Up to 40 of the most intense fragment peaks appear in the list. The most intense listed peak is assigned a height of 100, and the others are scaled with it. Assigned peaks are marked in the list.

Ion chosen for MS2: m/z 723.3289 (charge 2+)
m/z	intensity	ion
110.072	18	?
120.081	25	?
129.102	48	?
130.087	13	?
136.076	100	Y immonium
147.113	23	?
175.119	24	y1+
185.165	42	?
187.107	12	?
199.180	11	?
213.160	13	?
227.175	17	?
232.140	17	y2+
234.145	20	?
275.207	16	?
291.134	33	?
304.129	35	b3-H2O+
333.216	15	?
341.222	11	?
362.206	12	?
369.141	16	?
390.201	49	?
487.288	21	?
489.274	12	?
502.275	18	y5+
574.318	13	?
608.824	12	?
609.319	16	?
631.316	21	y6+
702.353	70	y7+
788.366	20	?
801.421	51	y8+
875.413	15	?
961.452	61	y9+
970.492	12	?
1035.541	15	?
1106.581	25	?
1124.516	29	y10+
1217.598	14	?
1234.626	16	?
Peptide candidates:
- GTYYC[+57.0215]VAENGVGR | 99%
Modifications: carbamidomethylation on C5 | Chemical formula: C61H92N18O21S | Error: +1.9 ppm | Cleavages seen: 8 of 12 | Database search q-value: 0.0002 | Source protein: Ig-like domain-containing protein (GEV33_010186, A0A8J6L6W2) | Organism: Tenebrio molitor | Measured neutral mass: 1444.643 Da

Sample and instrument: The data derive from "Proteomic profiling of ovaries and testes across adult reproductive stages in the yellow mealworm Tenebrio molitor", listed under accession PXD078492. The sample is from Tenebrio molitor. The peptides come from proteins digested with trypsin. How were the spectra acquired? On Q Exactive HF, using HCD.